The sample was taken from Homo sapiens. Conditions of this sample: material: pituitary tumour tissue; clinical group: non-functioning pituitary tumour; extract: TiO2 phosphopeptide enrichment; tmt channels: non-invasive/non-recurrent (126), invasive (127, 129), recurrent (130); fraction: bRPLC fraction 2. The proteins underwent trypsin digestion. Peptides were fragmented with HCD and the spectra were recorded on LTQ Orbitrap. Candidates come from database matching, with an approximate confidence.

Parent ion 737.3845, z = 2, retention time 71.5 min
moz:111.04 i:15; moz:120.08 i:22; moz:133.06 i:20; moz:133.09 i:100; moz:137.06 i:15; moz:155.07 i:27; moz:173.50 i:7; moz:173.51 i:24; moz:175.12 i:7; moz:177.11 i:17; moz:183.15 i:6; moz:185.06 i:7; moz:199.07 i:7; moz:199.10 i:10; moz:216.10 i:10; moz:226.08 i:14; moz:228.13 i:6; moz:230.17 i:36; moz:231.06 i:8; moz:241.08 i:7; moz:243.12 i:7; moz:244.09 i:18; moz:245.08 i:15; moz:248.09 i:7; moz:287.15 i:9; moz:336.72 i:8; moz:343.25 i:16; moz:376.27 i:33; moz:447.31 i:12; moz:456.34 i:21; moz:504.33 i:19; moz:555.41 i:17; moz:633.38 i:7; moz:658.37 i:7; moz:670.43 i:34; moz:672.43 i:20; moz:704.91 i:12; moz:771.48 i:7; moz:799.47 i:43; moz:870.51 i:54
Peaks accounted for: 133.06 is y1; 248.09 is y2; 343.25 is b1; 456.34 is b2; 555.41 is b3; 670.43 is b4; 799.47 is b5; 870.51 is b6; 231.06 is y2-NH3; 771.48 is a5; 230.17 is intact tag
Peptide matches:
1) [TMT6plex]-LIVDEAINEDN [very high]
Modified residues: a TMT 6/10/11-plex tag on the N-terminus; Formula: C60[13C]4H105N14[15N]O24; Theoretical neutral mass: 1472.7561 Da; Precursor mass error: -1.2 ppm; Share of listed intensity explained: 36%; Bond coverage: 8 of 10; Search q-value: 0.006; Protein: Transitional endoplasmic reticulum ATPase (VCP, P55072); Position in protein: 26-36; Precursor neutral mass: 1472.754 Da; Termini: one end was not made by the enzyme; Residues whose order the peaks leave open: I7-E9